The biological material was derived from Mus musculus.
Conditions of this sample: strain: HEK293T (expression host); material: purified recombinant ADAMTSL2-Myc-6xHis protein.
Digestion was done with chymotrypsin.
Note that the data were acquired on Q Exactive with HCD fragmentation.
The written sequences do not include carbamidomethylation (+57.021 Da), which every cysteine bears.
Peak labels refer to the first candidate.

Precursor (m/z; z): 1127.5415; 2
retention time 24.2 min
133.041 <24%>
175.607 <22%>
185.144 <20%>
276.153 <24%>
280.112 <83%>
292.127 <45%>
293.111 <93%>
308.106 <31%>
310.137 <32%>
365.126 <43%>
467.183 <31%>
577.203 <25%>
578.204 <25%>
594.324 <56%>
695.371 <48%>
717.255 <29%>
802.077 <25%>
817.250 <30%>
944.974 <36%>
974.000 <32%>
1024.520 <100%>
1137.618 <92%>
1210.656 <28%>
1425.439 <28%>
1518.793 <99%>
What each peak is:
310.137: y2
594.324: y5
695.371: y6
1024.520: y9
1137.618: y10
1518.793: y14
944.974: y18²⁺
308.106: b2
365.126: b3
577.203: b5
292.127: y2-H2O
293.111: y2-NH3
717.255: b7-H2O
133.041: a1
280.112: a2
578.204: b5 13C
Suggested sequence: CFGPDGTGPNILTDITKGVQY with an M+1 precursor
Confidence: 0.90
Lower-ranked matches: none in contention
Formula: C99H153N25O33S | Matched intensity: 78% | Bonds covered: 9 of 20 | Source protein: Elongation factor 2 (Eef2, P58252) | Protein positions: 651-671 | Neutral mass: 2253.068 Da (M+1 peak) | Order taken from the database: C1-F2, P4-D5, G6-T7, G8-I11, T13-I15, K17-V19, Q20-Y21